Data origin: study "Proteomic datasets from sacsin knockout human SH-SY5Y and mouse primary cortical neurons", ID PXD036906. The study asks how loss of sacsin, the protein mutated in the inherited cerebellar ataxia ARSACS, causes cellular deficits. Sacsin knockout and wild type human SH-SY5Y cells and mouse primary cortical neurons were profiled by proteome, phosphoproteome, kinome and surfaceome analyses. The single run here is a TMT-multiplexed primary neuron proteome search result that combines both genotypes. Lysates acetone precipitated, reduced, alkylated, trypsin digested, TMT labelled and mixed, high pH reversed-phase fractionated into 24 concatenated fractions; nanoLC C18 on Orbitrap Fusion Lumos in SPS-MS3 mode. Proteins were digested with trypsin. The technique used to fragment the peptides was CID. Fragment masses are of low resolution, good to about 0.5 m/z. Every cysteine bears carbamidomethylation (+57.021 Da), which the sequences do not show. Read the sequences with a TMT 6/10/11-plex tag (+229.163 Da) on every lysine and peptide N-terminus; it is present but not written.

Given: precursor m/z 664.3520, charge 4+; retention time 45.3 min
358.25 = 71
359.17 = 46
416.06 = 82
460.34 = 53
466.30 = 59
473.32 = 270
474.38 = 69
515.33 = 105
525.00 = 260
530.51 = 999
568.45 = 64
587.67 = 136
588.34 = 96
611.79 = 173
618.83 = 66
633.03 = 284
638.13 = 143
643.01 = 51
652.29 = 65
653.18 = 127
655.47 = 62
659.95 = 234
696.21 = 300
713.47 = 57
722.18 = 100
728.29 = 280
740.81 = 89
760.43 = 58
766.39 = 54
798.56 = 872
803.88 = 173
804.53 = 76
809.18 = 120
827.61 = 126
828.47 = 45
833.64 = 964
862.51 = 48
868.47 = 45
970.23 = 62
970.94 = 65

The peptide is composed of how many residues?
The peptide has 18 residues.

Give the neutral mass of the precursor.
2653.379 Da, calculated as (m/z − 1.00728) × 4.

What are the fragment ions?
  416.06 y3^2+
  460.34 b6^2+
  466.30 y4^2+
  473.32 y2
  474.38 y2 iso1
  515.33 b2
  525.00 b7^2+
  530.51 y6^2+ or y11-H2O^3+
  633.03 b9^2+
  659.95 precursor-H2O^4+
  696.21 y9^2+
  728.29 b16^3+
  740.81 b11^2+
  798.56 b12^2+
  803.88 y11^2+
  862.51 b14^2+
  868.47 y12^2+

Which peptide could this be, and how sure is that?
#1 ERAEGFESESEDGATKPK (99%)

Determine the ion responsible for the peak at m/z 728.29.
The ion at m/z 728.29 is b16^3+, corresponding to the first 16 residues (ERAEGFESESEDGATK), charge 3+.

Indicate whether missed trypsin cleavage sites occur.
1 in total, after R2.

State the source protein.
Ankyrin-2 (Ank2, Q8C8R3), residues 3372 to 3389.